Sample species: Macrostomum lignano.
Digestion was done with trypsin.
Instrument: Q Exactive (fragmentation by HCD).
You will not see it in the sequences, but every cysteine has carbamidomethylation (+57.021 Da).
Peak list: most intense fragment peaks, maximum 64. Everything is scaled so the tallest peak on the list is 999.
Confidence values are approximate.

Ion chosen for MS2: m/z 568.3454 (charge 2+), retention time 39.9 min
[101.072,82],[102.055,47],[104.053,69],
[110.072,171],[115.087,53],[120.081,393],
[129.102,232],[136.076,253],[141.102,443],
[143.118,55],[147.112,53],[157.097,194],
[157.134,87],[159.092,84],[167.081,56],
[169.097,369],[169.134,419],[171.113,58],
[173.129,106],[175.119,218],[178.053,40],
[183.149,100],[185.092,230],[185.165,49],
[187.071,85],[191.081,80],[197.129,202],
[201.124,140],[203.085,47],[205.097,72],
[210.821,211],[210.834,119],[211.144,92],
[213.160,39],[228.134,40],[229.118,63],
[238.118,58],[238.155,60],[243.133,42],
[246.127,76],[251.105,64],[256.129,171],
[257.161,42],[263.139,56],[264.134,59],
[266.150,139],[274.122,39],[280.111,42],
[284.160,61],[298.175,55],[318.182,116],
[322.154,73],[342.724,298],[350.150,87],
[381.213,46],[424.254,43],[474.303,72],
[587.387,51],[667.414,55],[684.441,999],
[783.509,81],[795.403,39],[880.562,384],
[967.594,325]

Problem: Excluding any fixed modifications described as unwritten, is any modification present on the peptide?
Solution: No reportable modification.

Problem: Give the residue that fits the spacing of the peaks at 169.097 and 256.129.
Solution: The gap amounts to 87.032; the matching residue is serine (S) at residue mass 87.032.

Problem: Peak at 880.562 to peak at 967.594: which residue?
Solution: The match is serine (S): gap 87.032, residue mass 87.032.

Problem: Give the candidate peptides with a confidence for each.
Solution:
1. APSPVPLSLVR (firm)

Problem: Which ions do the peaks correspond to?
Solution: 141.102 a2; 157.097 internal PS-CO; 167.081 internal PS-H2O; 169.097 b2; 169.134 internal PV-CO; 173.129 internal LS-CO; 175.119 y1; 183.149 internal PL-CO; 185.092 internal PS; 185.165 internal LV-CO; 197.129 internal PV; 201.124 internal LS; 211.144 internal PL; 213.160 internal LV; 228.134 a3; 238.118 b3-H2O; 256.129 b3; 257.161 y2-NH3; 266.150 internal SPV-H2O; 284.160 internal SPV; 298.175 internal PLS; 342.724 y6++; 381.213 internal PSPV; 474.303 y4; 587.387 y5; 667.414 y6-NH3; 684.441 y6; 783.509 y7; 880.562 y8; 967.594 y9